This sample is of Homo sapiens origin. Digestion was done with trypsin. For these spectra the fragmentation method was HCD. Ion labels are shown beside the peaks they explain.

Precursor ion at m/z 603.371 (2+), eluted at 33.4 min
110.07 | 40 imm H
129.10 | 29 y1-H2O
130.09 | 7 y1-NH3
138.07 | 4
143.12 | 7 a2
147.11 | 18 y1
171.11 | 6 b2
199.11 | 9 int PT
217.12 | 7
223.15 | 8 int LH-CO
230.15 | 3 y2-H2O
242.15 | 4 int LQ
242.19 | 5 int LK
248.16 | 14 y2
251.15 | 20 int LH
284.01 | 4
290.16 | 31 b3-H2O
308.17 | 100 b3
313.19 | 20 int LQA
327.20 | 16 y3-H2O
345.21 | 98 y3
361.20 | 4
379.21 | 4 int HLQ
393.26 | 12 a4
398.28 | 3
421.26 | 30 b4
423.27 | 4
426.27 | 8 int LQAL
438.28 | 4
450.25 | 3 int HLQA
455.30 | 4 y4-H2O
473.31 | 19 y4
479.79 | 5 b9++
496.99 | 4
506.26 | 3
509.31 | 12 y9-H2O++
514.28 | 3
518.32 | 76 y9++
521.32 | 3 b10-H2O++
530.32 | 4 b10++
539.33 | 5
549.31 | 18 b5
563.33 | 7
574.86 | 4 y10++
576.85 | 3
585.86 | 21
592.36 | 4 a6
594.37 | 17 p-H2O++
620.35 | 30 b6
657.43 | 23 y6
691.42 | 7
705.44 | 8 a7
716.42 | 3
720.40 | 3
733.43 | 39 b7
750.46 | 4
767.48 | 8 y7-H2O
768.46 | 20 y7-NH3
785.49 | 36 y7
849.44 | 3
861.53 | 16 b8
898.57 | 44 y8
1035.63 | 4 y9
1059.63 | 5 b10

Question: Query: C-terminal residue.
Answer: Lysine, i.e. K.

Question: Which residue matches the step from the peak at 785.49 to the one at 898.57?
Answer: The distance between the peaks is 113.08, which fits the residue mass of leucine or isoleucine (L/I), 113.08.

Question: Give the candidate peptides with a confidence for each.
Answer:
* GLHLQALKPTK (99%)

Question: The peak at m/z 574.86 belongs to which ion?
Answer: m/z 574.86 is assigned as y10++, that is, the last 10 residues (LHLQALKPTK), charge 2+.